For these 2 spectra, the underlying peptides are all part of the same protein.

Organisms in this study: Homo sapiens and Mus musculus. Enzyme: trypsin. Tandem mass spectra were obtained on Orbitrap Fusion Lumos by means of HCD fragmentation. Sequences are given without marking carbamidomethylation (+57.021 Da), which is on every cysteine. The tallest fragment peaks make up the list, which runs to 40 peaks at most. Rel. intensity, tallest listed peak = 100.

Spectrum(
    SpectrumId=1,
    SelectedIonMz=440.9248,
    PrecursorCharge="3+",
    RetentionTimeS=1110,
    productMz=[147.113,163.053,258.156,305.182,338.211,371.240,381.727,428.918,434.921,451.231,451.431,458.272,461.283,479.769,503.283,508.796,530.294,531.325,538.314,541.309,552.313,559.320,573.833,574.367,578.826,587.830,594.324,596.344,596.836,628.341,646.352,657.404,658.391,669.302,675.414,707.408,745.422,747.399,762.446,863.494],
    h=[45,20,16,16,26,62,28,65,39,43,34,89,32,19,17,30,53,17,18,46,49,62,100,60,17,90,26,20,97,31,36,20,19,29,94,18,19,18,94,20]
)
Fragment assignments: y11-H2O++ (573.833); y7 (762.446); y6 (675.414); b11++ (587.830); b4 (458.272); b5 (559.320); b3 (371.240); y5 (574.367); b10++ (552.313); b5-H2O (541.309); y1 (147.113); precursor-H2O+++ (434.921); b6 (646.352); y4 (461.283); b6-H2O (628.341); b9++ (508.796); y7++ (381.727); y6++ (338.211); y6-H2O (657.404); y8 (863.494); y6-NH3 (658.391); y7-NH3 (745.422); b7 (747.399); a5 (531.325); b11-H2O++ (578.826); b2 (258.156); y3 (305.182)
Candidate: RTLSTSTLRSAK [very strong, 99%]

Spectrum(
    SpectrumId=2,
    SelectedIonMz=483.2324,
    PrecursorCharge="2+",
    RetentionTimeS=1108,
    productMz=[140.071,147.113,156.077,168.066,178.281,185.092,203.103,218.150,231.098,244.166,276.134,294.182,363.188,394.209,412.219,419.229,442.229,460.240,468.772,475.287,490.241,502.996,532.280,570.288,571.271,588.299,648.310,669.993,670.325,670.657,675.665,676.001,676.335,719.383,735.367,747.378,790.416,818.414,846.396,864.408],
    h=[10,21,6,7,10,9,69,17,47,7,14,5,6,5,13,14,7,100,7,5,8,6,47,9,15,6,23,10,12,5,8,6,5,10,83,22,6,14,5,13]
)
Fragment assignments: y4 (460.240); y6 (735.367); a2 (203.103); b2 (231.098); y1 (147.113); y5-NH3 (571.271); int(FQ) (276.134); y7 (864.408); int(PS) (185.092); y5-H2O (570.288); y4-H2O (442.229); y5 (588.299); y3 (363.188); y7-H2O (846.396)
Candidate: TEFQPSEK [very strong, 99%]

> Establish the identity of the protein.
Little elongation complex subunit 1 (ICE1, Q9Y2F5, Homo sapiens).